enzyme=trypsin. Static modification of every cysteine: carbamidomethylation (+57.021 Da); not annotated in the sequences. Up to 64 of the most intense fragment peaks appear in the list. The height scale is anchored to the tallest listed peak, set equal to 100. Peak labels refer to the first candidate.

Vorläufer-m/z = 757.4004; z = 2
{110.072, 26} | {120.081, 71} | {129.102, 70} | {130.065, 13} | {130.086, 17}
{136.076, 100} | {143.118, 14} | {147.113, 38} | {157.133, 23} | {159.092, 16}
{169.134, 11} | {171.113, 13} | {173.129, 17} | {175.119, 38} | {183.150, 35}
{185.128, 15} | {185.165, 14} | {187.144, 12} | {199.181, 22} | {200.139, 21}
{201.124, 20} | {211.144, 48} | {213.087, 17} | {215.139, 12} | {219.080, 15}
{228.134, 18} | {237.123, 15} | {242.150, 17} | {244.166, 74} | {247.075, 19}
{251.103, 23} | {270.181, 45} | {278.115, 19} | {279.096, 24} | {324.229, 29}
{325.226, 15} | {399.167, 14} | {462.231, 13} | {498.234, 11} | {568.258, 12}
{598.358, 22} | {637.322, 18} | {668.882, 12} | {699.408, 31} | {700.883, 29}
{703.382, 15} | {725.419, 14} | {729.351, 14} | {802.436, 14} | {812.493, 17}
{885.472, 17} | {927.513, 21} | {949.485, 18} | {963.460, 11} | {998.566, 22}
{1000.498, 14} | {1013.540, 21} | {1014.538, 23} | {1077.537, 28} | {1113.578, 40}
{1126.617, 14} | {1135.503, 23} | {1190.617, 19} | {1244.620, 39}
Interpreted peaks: a2 (129.102); y1-NH3 (130.086); y1 (147.113); y2 (244.166); b3 (270.181); b5-H2O (498.234); y6 (598.358); y7 (699.408); y8 (812.493); y9 (927.513); y10 (998.566); y11 (1113.578); y12 (1244.620)
Putative IDs:
1) VGIMDADITGPSIPK | 99%
Mods: none | Molecular formula: C66H112N16O22S | Monoisotopic mass: 1512.7858 Da | Explained intensity: 29% | Cleavages seen: 9 of 14 | Order taken from the database: V1-I3, G10-I13